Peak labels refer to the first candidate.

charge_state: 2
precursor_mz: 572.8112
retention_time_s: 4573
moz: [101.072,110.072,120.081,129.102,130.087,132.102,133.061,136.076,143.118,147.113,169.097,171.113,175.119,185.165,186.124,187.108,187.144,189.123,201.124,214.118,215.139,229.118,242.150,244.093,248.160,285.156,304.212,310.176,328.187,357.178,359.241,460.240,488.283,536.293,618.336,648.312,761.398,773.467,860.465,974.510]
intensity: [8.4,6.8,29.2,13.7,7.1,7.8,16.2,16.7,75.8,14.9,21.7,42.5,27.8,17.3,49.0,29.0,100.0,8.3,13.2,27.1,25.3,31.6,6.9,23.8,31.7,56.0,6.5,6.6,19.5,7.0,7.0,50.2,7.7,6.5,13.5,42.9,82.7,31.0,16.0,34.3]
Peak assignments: 761.398 is y6 | 143.118 is a2 | 285.156 is b3 | 648.312 is y5 | 171.113 is b2 | 974.510 is y8 | 175.119 is y1 | 860.465 is y7 | 488.283 is y4 | 359.241 is y3
Best candidate: AVNVIC[+57.0215]ELAR
Certainty: high
Other possibilities: none
Elemental formula: C48H85N15O15S; Monoisotopic mass: 1143.6070 Da; Error: +0.7 ppm; Intensity explained: 38%; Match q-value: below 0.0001; Protein match: AP-3 complex subunit delta-1 (AP3D1, O14617); Location: 203-212; Residues whose order the peaks leave open: A1-V2, L8-A9

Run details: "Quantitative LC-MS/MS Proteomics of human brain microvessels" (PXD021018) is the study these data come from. The sample was sourced from Homo sapiens. Conditions of this sample: material: brain microvessels; extract: tryptic peptides (FASP). The digestion used trypsin. These are HCD spectra acquired on Q Exactive HF.